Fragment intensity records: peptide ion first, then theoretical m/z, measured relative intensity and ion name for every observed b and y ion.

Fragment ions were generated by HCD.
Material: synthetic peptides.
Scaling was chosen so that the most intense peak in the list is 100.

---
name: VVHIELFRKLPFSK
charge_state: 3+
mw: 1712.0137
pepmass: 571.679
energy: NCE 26
m_z: [147.113, 199.144, 234.145, 336.203, 449.287, 478.266, 568.353, 618.385, 632.874, 689.416, 740.445, 757.946, 783.961, 807.480]
abundance: [6, 21, 6, 29, 6, 6, 9, 3, 21, 53, 3, 100, 3, 6]
assignment: ["y1", "b2", "y2", "b3", "b4", "y4", "y9(2+)", "b10(2+)", "y10(2+)", "y11(2+)", "b12(2+)", "y12(2+)", "b13(2+)", "y13(2+)"]

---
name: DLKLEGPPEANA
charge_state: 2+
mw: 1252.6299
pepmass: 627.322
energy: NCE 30
m_z: [204.098, 229.118, 275.135, 357.213, 377.211, 425.737, 470.297, 490.258, 501.230, 513.267, 525.777, 598.283, 599.340, 655.305, 656.361, 753.414, 784.347, 897.431, 979.509, 1025.526, 1050.547]
abundance: [100, 31, 29, 26, 50, 28, 64, 23, 28, 11, 11, 74, 99, 47, 97, 36, 5, 9, 49, 21, 36]
assignment: ["y2", "b2", "y3", "b3", "b7(2+)", "b8(2+)", "b4", "b9(2+)", "y5", "y10(2+)", "b10(2+)", "y6", "b5", "y7", "b6", "b7", "y8", "y9", "b9", "y10", "b10"]

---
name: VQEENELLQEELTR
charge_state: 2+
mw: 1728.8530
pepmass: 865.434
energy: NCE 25
m_z: [175.119, 228.134, 276.167, 357.177, 389.251, 486.219, 518.293, 600.262, 647.336, 729.305, 751.870, 775.394, 815.900, 842.389, 888.479, 955.473, 1001.563, 1083.532, 1130.605, 1212.574, 1244.648, 1341.617, 1373.691, 1454.701, 1502.733]
abundance: [11, 80, 20, 34, 21, 16, 25, 8, 48, 21, 9, 88, 16, 17, 95, 14, 70, 7, 27, 4, 46, 3, 40, 2, 100]
assignment: ["y1", "b2", "y2", "b3", "y3", "b4", "y4", "b5", "y5", "b6", "y12(2+)", "y6", "y13(2+)", "b7", "y7", "b8", "y8", "b9", "y9", "b10", "y10", "b11", "y11", "b12", "y12"]

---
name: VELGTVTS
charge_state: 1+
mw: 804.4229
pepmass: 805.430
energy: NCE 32
m_z: [207.098, 229.118, 342.202, 399.224, 500.271, 577.319, 599.340]
abundance: [29, 100, 28, 18, 39, 13, 15]
assignment: ["y2", "b2", "b3", "b4", "b5", "y6", "b6"]

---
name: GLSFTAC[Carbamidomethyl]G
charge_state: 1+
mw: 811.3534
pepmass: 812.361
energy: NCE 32
m_z: [171.113, 236.070, 258.145, 307.107, 408.155, 506.261, 577.298]
abundance: [21, 100, 32, 15, 15, 12, 16]
assignment: ["b2", "y2", "b3", "y3", "y4", "b5", "b6"]

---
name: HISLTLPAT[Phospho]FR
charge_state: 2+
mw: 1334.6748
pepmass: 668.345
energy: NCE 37
m_z: [175.119, 251.150, 322.187, 338.182, 451.266, 552.314, 665.398, 671.291, 1085.539]
abundance: [26, 100, 39, 13, 6, 7, 12, 6, 7]
assignment: ["y1", "b2", "y2", "b3", "b4", "b5", "b6", "y5", "y9"]

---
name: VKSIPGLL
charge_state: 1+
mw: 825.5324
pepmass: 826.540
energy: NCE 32
m_z: [228.171, 245.186, 302.207, 315.203, 399.260, 428.287, 512.344, 582.361, 695.445, 727.471]
abundance: [13, 9, 3, 13, 100, 11, 7, 2, 6, 2]
assignment: ["b2", "y2", "y3", "b3", "y4", "b4", "y5", "b6", "b7", "y7"]

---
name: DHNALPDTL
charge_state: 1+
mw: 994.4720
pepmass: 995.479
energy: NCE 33
m_z: [233.150, 253.093, 367.136, 438.173, 445.229, 551.257, 558.313]
abundance: [1, 36, 39, 100, 10, 27, 2]
assignment: ["y2", "b2", "b3", "b4", "y4", "b5", "y5"]

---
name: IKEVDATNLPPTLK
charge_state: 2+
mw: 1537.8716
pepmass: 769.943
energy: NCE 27
m_z: [147.113, 242.186, 260.197, 371.229, 458.297, 470.297, 555.350, 585.324, 668.434, 713.401, 757.409, 782.477, 871.452, 883.525, 954.562, 984.536, 1069.589, 1081.589, 1168.657, 1279.689, 1297.700]
abundance: [9, 31, 6, 26, 11, 11, 100, 14, 11, 51, 3, 9, 11, 20, 29, 37, 49, 3, 34, 11, 74]
assignment: ["y1", "b2", "y2", "b3", "y4", "b4", "y5", "b5", "y6", "y13(2+)", "b7", "y7", "b8", "y8", "y9", "b9", "y10", "b10", "y11", "b12", "y12"]

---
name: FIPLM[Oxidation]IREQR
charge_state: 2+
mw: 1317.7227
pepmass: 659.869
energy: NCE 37
m_z: [175.119, 261.160, 303.178, 351.206, 432.220, 529.792, 586.334, 588.321, 701.405, 1016.560, 1058.578, 1144.618]
abundance: [60, 23, 100, 9, 11, 34, 3, 6, 6, 6, 9, 6]
assignment: ["y1", "b2", "y2", "y5(2+)", "y3", "y8(2+)", "y9(2+)", "y4", "y5", "b8", "y8", "b9"]

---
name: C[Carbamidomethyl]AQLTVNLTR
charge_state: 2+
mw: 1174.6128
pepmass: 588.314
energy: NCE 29
m_z: [175.119, 232.075, 276.167, 360.134, 389.251, 472.780, 473.218, 503.294, 602.362, 703.410, 816.494, 944.552, 1015.589]
abundance: [13, 39, 7, 65, 7, 7, 11, 25, 34, 100, 87, 67, 10]
assignment: ["y1", "b2", "y2", "b3", "y3", "y8(2+)", "b4", "y4", "y5", "y6", "y7", "y8", "y9"]

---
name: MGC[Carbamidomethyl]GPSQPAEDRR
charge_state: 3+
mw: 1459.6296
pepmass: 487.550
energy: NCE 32
m_z: [166.114, 175.119, 189.069, 331.220, 349.100, 372.193, 436.223, 446.247, 479.739, 528.265, 556.776, 636.791, 665.302, 743.379]
abundance: [4, 6, 8, 17, 6, 8, 2, 2, 6, 33, 68, 33, 100, 4]
assignment: ["y2(2+)", "y1", "b2", "y2", "b3", "y6(2+)", "y7(2+)", "y3", "y8(2+)", "y9(2+)", "y10(2+)", "y11(2+)", "y12(2+)", "y6"]

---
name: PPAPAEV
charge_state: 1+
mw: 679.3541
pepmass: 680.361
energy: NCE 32
m_z: [195.113, 247.129, 266.150, 318.166, 363.203, 415.219, 434.240, 486.256, 563.282, 583.309]
abundance: [24, 9, 70, 4, 10, 100, 12, 16, 26, 35]
assignment: ["b2", "y2", "b3", "y3", "b4", "y4", "b5", "y5", "b6", "y6"]